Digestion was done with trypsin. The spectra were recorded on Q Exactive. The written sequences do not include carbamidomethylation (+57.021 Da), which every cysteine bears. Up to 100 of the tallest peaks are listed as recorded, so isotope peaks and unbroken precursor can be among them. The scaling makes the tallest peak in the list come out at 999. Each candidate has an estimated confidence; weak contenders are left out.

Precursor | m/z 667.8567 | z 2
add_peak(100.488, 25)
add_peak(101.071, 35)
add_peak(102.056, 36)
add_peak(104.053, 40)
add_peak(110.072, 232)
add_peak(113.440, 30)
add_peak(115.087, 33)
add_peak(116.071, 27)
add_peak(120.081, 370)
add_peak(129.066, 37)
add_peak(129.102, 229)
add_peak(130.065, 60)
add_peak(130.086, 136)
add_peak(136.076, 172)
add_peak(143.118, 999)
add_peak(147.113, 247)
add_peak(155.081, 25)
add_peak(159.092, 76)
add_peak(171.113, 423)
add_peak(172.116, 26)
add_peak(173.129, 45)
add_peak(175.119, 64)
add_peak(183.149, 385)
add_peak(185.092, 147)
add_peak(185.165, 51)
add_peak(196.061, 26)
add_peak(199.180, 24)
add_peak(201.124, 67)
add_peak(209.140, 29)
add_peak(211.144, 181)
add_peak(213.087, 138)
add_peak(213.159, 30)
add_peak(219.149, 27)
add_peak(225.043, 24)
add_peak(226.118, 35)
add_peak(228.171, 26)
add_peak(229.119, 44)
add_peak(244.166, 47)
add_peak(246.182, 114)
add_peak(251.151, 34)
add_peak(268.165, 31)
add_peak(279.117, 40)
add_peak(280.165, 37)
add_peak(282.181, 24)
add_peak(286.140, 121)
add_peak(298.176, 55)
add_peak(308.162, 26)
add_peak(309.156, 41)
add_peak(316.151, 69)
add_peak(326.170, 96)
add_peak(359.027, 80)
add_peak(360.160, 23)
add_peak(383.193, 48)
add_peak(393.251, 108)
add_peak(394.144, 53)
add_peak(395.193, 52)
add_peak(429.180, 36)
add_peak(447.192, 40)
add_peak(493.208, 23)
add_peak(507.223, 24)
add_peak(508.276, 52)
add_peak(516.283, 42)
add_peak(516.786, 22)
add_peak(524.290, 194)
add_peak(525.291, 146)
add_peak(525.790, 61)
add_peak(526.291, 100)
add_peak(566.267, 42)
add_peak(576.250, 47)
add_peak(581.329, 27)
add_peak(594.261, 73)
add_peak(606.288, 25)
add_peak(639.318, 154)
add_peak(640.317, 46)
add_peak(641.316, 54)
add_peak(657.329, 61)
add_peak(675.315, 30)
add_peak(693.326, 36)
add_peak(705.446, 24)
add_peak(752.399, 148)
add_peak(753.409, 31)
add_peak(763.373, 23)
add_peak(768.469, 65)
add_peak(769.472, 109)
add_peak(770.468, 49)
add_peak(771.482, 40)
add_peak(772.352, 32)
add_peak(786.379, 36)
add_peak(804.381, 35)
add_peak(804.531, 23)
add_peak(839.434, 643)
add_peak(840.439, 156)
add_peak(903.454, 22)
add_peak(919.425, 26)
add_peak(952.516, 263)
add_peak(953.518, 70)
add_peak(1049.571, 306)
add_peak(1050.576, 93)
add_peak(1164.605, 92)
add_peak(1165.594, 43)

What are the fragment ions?
y1 +K	147.113
y2 +V	246.182
y3 +F	393.251
y4 +M	524.290
y5 +D	639.318
y6 +L	752.399
y7 +S	839.434
y8 +L	952.516
y9 +P	1049.571
y10 +D	1164.605
b2 +GI	171.113
b3 +D	286.140
b4 +P	383.193
y1-H2O	129.102
y1-NH3	130.086
y2-H2O	228.171
y9-H2O++	516.283
a2	143.118
internal LS-CO	173.129
internal PL-CO	183.149
internal DP-CO	185.092
internal LS	201.124
internal PL	211.144
internal DP	213.087
internal ID	229.119
internal MF	279.117
internal PLS-H2O	280.165
internal PLS	298.176
internal SLD	316.151
internal IDP	326.170
internal LDM	360.160
internal DMF	394.144
internal SLDM	447.192
internal DMFV	493.208
internal PLSLD	526.291
internal PLSLDM	657.329
imm. M	104.053
imm. F	120.081
b2 isotope	172.116
y9-H2O++ isotope	516.786
y5 isotope	640.317
y6 isotope	753.409
y7 isotope	840.439
y8 isotope	953.518
y9 isotope	1050.576

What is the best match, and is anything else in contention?
#1 GIDPLSLDMFVK	0.99

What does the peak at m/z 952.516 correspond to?
m/z 952.516 represents y8, namely the last 8 residues (LSLDMFVK), charge 1+.

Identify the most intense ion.
Ion: a2. m/z: 143.118. Corresponds to the first 2 residues (GI), charge 1+, minus CO.

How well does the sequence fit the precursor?
+2.7 ppm, based on a calculated m/z of 667.8549.